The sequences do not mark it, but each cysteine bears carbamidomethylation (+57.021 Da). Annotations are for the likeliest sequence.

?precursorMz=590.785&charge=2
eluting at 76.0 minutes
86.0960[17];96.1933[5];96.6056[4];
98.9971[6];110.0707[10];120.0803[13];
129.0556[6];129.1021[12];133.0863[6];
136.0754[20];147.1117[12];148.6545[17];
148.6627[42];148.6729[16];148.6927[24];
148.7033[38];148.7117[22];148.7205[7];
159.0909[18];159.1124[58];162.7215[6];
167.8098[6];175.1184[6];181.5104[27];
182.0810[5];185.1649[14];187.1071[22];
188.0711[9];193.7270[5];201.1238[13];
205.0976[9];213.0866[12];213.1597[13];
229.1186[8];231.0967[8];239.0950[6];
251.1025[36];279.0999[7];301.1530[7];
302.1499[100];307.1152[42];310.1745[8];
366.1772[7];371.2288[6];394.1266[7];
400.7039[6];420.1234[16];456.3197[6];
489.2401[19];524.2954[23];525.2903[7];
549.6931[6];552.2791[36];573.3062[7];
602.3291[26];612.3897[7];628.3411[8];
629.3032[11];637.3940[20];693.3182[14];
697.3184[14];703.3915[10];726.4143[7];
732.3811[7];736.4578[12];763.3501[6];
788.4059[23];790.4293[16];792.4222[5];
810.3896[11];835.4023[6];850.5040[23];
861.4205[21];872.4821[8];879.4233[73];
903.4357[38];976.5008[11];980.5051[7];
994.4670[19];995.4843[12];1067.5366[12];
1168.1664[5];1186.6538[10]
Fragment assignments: y_1 (205.0976); y_2 (302.1499); y_8 (994.4670); b_2 (187.1071); b_5 (552.2791); b_8 (879.4233); b_8-H2O (861.4205); a_2 (159.1124); int LDH (366.1772); imm. L/I (86.0960); imm. H (110.0707); imm. W (159.0909)
Putative IDs:
1) SVLDHPTEPW (0.20)
2) SVDLHPTEPW (0.10)
3) another sequence or form (0.70)
Two adjacent residues could be the other way round.
Precursor neutral mass: 1179.555 Da

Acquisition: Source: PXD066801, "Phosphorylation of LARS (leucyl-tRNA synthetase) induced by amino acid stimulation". The sample is from Homo sapiens. The sample: strain: HEK293T; material: cells; genotype: overexpression of FLAG-tagged LARS; extract: anti-FLAG affinity purification, in-gel digest of LARS band. The protein sample was treated with trypsin for digestion. Acquisition instrument: Orbitrap Eclipse.